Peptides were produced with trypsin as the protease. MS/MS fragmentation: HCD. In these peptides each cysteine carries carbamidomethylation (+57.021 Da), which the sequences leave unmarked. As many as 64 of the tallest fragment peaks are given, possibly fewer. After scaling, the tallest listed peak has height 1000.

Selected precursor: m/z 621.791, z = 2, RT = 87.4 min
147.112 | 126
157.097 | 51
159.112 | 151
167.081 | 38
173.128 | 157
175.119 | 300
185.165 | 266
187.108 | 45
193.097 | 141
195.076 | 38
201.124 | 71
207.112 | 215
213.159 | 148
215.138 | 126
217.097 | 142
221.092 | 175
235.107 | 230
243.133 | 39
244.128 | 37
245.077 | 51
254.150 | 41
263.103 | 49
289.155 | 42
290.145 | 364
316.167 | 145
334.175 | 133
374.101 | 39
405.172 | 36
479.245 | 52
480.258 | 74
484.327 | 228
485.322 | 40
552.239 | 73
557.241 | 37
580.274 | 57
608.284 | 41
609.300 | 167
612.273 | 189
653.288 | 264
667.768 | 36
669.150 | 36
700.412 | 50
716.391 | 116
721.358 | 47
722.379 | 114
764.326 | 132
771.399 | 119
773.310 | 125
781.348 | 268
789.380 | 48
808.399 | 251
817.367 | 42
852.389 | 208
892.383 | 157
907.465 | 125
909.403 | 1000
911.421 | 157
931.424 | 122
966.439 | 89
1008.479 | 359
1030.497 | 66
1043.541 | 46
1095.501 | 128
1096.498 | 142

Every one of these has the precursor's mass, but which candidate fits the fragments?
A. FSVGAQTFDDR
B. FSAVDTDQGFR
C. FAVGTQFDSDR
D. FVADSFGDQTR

A, peptide FSVGAQTFDDR.

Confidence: 99%
Peaks accounted for: int. VG 157.097 | int. SV-CO 159.112 | y1+ 175.119 | int. SV 187.108 | a2+ 207.112 | b2-H2O+ 217.097 | b2+ 235.107 | int. SVG 244.128 | int. FD 263.103 | y2+ 290.145 | b3-H2O+ 316.167 | b3+ 334.175 | y3+ 405.172 | y4+ 552.239 | y5+ 653.288 | y6-NH3+ 764.326 | y6+ 781.348 | y7+ 852.389 | y8-NH3+ 892.383 | y8+ 909.403 | y9+ 1008.479 | y10+ 1095.501 | y10+ iso1 1096.498